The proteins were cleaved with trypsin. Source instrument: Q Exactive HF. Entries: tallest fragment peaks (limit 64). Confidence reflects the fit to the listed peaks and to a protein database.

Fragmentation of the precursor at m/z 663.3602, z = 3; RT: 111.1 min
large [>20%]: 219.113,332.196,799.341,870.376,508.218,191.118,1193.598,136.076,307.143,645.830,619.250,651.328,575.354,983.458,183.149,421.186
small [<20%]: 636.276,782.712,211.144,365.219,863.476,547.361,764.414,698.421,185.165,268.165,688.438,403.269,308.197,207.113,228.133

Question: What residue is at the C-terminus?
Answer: K, lysine.

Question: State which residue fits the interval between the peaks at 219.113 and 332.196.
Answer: The gap amounts to 113.083; the matching residue is leucine or isoleucine (L/I) at residue mass 113.084.

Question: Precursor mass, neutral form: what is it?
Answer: 1987.059 Da, from (m/z − 1.00728) × 3.

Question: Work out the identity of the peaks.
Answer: y2 +C(+57.02)K at 307.14; y3 +N at 421.19; y4 +S at 508.22; y5 +Q at 636.28; y6 +Y at 799.34; y7 +A at 870.38; y8 +L at 983.46; y10 +PL at 1193.60; y11++ +P at 645.83; b2 +FA at 219.11; b3 +L at 332.20; b7 at 698.42; y5-NH3 at 619.25; a2 at 191.12; int(PL-CO) at 183.15; int(PL) at 211.14; int(PLG) at 268.17; int(PPL) at 308.20; int(PLGP) at 365.22; int(PLGPPL) at 575.35; immonium Y at 136.08

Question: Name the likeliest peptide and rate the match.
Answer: FALVPLGPPLLAYQSNC(+57.02)K, 99%

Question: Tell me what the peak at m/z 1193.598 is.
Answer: The ion at m/z 1193.598 is y10, corresponding to the last 10 residues (PLLAYQSNCK), charge 1+.